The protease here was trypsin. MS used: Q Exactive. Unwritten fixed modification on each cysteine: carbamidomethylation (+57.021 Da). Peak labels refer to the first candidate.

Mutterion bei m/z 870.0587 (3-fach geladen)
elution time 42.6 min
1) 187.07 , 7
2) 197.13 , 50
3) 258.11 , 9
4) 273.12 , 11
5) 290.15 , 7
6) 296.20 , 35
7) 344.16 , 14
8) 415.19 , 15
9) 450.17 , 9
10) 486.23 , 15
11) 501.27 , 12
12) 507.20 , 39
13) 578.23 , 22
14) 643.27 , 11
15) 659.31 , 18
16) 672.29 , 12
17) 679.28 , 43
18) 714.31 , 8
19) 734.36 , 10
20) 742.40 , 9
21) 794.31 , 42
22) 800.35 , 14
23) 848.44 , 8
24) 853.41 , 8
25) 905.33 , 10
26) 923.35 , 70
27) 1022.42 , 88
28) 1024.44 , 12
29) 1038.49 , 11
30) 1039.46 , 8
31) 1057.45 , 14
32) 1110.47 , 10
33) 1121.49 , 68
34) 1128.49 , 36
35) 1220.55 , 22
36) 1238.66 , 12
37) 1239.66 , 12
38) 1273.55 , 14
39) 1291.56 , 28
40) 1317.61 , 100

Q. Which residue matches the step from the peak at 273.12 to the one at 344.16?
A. A gap of 71.04 fits alanine (A), residue mass 71.04.

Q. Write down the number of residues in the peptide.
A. Peptide length = 27 residues.

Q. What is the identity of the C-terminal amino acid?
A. That is arginine (R).

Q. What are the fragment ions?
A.
- 290.15: y(2) +DR
- 450.17: y(3) +C
- 507.20: y(4) +G
- 578.23: y(5) +A
- 679.28: y(6) +T
- 794.31: y(7) +D
- 923.35: y(8) +E
- 1022.42: y(9) +V
- 1121.49: y(10) +V
- 1220.55: y(11) +V
- 1317.61: y(12) +P
- 659.31: y(12)²⁺
- 273.12: b(3) +SGQ
- 344.16: b(4) +A
- 415.19: b(5) +A
- 486.23: b(6) +A
- 672.29: b(8) +GE
- 800.35: b(10) +GA
- 1057.45: b(13) +AGE
- 1128.49: b(14) +A
- 1291.56: b(15) +Y
- 1110.47: b(14)-H2O
- 1273.55: b(15)-H2O
- 187.07: internal-GE
- 197.13: internal-PV
- 258.11: internal-AGE
- 296.20: internal-PVV

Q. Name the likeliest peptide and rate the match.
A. SGQAAAGEGAAGEAYPVVVEDTAGCDR
Confidence: very high, 99%
Close rivals: none found

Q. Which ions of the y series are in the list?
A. y2, y3, y4, y5, y6, y7, y8, y9, y10, y11 and y12.

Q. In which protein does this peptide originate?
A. Phenylalanine--tRNA ligase beta subunit (pheT, Q0RFA4), residues 228 to 254.